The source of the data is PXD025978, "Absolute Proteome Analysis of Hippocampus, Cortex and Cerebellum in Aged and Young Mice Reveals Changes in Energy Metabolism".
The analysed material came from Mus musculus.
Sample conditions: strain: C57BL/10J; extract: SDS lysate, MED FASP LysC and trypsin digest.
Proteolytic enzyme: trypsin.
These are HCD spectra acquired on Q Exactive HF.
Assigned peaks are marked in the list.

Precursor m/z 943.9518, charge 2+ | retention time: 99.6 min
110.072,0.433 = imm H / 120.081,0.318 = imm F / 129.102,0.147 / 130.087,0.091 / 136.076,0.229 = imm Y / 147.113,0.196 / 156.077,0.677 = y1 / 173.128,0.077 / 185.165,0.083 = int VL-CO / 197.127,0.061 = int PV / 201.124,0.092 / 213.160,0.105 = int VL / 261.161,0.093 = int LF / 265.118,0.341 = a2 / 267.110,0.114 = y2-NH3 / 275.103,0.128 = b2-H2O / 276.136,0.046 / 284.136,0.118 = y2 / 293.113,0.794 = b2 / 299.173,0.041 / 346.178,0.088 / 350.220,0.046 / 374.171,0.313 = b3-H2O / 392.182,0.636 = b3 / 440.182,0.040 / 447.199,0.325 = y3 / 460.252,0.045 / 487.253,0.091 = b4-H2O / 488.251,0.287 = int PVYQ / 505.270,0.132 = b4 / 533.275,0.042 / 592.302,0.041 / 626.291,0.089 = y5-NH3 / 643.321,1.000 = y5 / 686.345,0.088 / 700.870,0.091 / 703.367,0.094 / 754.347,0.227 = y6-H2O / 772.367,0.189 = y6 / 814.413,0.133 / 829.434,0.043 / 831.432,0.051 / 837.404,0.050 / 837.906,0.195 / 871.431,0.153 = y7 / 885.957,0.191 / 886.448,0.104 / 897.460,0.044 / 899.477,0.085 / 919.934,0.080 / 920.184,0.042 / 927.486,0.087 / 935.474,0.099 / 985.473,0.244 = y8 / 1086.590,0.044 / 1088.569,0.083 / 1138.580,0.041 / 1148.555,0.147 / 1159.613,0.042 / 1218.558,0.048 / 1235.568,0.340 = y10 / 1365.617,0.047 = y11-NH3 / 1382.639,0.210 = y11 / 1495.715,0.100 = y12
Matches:
- EYVLFSYNVEPVYQH | 0.99
Calculated monoisotopic mass: 1885.8887 Da
Mass error: +0.2 ppm
Cleavages seen: 11 of 14
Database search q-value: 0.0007
Protein: A-type potassium channel modulatory protein DPP6 (Dpp6, Q9Z218)
Observed mass: 1885.889 Da
Peptide ends: one end was not made by the enzyme
Order not fixed by the main ion series: E1-Y2, S6-Y7, P11-V12